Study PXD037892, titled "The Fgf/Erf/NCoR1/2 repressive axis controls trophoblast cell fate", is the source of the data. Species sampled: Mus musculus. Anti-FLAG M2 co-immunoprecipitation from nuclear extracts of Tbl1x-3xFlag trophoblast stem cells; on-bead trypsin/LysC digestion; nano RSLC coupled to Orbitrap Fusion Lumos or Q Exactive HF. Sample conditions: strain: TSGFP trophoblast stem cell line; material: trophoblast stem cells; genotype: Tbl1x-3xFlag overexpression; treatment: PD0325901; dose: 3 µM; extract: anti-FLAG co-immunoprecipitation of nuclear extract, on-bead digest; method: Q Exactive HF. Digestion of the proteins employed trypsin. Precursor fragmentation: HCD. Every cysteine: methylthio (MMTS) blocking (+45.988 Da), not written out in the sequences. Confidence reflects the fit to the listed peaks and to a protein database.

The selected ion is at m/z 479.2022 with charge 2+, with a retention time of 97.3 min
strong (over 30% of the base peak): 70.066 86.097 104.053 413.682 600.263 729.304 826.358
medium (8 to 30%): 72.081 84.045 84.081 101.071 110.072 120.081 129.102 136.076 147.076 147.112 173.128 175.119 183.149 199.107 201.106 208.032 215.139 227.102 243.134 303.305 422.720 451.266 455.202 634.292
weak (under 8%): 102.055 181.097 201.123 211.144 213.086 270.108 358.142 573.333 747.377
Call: MPECYIR
Confidence: 99%
Modified residues: only the fixed ones; Formula: C40H64N10O11S3; Calculated mass: 956.3918 Da; Cleavages seen: 5 of 6; Protein match: U6 snRNA-associated Sm-like protein LSm4 (Lsm4, Q9QXA5); Residues: 56-62; Taxon: Mus musculus; Precursor neutral mass: 956.390 Da; Order not fixed by the main ion series: Y5-I6
Interpreted peaks:
- imm P, 70.066
- imm E-H2O, 84.045
- imm L/I, 86.097
- imm E, 102.055
- imm M, 104.053
- imm Y, 136.076
- y1, 175.119
- internal PE-CO, 199.107
- a2, 201.106
- internal PE, 227.102
- b3, 358.142
- y6++, 413.682
- y3, 451.266
- y4, 600.263
- y5, 729.304
- y6, 826.358